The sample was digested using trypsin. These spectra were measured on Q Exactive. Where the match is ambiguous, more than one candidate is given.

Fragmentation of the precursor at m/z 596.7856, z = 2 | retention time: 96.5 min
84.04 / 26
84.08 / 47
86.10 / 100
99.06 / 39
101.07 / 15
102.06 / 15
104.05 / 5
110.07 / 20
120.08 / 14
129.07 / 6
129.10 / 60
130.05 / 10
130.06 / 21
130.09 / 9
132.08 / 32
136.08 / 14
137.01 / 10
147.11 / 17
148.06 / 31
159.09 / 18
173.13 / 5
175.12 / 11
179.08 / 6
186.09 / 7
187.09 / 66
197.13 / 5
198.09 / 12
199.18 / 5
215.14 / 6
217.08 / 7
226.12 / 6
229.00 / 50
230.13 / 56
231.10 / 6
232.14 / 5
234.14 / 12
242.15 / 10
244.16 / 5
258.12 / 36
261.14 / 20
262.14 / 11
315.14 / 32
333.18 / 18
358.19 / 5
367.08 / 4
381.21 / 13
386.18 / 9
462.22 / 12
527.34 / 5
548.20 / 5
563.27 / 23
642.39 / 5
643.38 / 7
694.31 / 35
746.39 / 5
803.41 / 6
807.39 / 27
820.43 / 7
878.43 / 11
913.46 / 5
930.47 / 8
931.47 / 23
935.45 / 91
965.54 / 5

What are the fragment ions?
147.11: y1+, 262.14: y2+, 333.18: y3+, 462.22: y4+, 563.27: y5+, 694.31: y6+, 807.39: y7+, 878.43: y8+, 935.45: y9+, 258.12: b2+, 315.14: b3+, 386.18: b4+, 129.10: y1-H2O+, 130.09: y1-NH3+, 230.13: a2+, 358.19: a4+, 101.07: int(GA-CO), 129.07: int(GA), 231.10: int(TE), 242.15: int(GAI), 84.04: immonium E-H2O, 84.08: immonium K-NH3, 86.10: immonium L/I, 102.06: immonium E, 104.05: immonium M, 159.09: immonium W

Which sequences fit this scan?
- AWGAIMTEADK [0.99]

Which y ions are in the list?
y1, y2, y3, y4, y5, y6, y7, y8 and y9.